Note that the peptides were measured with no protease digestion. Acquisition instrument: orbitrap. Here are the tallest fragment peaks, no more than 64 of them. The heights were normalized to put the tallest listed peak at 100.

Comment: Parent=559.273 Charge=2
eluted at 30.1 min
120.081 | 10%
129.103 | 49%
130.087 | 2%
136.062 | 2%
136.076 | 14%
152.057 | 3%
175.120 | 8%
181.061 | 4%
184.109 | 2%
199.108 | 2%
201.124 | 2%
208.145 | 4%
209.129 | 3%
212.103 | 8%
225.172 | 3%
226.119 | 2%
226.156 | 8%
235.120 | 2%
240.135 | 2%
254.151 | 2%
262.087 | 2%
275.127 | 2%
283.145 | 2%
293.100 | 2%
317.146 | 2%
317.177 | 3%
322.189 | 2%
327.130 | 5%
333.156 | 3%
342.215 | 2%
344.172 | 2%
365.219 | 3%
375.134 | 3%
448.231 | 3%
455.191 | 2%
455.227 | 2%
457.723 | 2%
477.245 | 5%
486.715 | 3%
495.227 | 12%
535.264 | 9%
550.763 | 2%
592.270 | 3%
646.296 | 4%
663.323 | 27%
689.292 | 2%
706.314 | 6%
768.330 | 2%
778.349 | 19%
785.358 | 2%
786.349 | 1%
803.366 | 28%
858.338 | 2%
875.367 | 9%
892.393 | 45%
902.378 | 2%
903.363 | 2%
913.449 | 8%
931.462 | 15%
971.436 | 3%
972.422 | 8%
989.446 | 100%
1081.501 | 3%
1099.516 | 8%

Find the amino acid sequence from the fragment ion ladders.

Precursor (2+) at m/z 559.273: neutral mass 1116.531 Da.

y ladder as read from the C-terminus, with water plus a proton (19.018) as the base:
y? 448.231: +429.213 = a gap of unknown composition
y? 535.264: +87.033 = S
y? 663.323: +128.059 = Q
y? 778.349: +115.026 = D
y? 892.393: +114.044 = N
y? 989.446: +97.053 = P
Remainder from the last y ion to MH+: 128.09 = K

Stepping through the b ions from the N-terminus, beginning from a proton (1.007):
b2 226.156: +225.149 = perhaps K + P (order unknown)
b4 455.227: +229.071 = perhaps D + N (order unknown)
b? 913.449: +458.222 = a gap of unknown composition
Interval from the last b ion to the full peptide (MH+ less H2O): 186.08 = W

From b 913.449, y 448.231 and the neutral mass: 243.13 = perhaps D + K, or R + S (order unknown)

What the steps support is KPNDQS<243.13>W; they leave the rest open.

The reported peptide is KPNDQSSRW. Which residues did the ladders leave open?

243.13 = SR (calculated 243.133)
Its calculated mass is 1116.531 Da, and the precursor gives 1116.531.

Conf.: 99%
Labelled peaks: internal PN-28 (184.109), b2-18 (208.145), b2-17 (209.129), internal PN (212.103), b2 (226.156), b3-18 (322.189), internal PND (327.130), y2-17 (344.172), y3 (448.231), internal PNDQ (455.191), b4 (455.227), y8-17(2+) (486.715), y8(2+) (495.227), y4 (535.264), parent-17(2+) (550.763), y5-17 (646.296), y5 (663.323), y6 (778.349), y7-17 (875.367), y7 (892.393), b8 (913.449), y8-18 (971.436), y8-17 (972.422), y8 (989.446)